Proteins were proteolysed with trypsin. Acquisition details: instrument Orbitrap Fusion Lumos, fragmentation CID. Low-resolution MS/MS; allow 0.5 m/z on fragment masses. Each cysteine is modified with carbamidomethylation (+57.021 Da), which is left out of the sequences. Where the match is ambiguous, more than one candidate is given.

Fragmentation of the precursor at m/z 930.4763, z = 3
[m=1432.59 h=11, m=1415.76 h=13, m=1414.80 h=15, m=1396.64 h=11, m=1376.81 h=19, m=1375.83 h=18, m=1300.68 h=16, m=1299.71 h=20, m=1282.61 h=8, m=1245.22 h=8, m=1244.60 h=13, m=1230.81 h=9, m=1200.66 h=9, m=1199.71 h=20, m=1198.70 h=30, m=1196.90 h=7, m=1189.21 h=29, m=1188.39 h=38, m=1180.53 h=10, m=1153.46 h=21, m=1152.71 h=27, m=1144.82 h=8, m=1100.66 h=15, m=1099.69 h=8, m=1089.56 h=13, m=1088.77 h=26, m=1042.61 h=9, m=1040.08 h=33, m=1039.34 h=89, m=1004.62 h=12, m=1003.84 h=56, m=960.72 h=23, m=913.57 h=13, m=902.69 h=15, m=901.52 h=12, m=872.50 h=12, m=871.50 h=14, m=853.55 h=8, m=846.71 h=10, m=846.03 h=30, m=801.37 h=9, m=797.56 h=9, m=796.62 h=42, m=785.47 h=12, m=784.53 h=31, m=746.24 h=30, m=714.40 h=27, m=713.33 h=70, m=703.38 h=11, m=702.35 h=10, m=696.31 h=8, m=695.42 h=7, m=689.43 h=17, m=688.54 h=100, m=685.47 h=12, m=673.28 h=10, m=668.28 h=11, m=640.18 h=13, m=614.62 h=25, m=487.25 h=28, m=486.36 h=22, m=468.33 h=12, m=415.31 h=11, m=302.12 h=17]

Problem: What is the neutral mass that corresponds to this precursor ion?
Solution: With 1.00728 as the proton mass, (m/z − 1.00728) × 3 = 2788.407 Da.

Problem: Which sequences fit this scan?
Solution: SDVLAQVASDLVTDPHVGIAQADSPQR
ID confidence: very high

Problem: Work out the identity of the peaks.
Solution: 302.12 b(3); 415.31 b(4); 468.33 b(5)-H2O; 486.36 b(5); 487.25 y(4); 673.28 y(6); 685.47 a(7); 688.54 y(13)(2+); 695.42 b(7)-H2O; 713.33 b(7); 714.40 b(7) iso1; 746.24 y(14)(2+); 784.53 b(8); 785.47 b(8) iso1; 796.62 y(15)(2+); 801.37 y(7); 846.03 y(16)(2+); 853.55 b(9)-H2O; 871.50 b(9); 872.50 y(8); 902.69 y(17)(2+); 1003.84 y(19)(2+); 1039.34 y(20)(2+); 1042.61 y(10); 1088.77 y(21)(2+); 1099.69 b(11); 1188.39 y(23)(2+); 1198.70 b(12); 1199.71 b(12) iso1; 1244.60 y(24)(2+) or b(25)(2+); 1282.61 b(13)-NH3; 1299.71 b(13); 1300.68 b(13) iso1; 1375.83 y(13); 1376.81 y(13) iso1; 1414.80 b(14); 1415.76 b(14) iso1

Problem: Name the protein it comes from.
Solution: Arginine--tRNA ligase (argS, A0A9X5LTM4), residues 111 to 137.

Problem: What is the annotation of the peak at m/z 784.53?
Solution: Identity of m/z 784.53: b(8) - the first 8 residues (SDVLAQVA), charge 1+.

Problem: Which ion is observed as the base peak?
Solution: The peak at m/z 688.54 is the ion y(13)(2+), which here means the last 13 residues (PHVGIAQADSPQR), charge 2+.

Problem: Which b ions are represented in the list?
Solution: b3, b4, b5, b7, b8, b9, b11, b12, b13 and b14.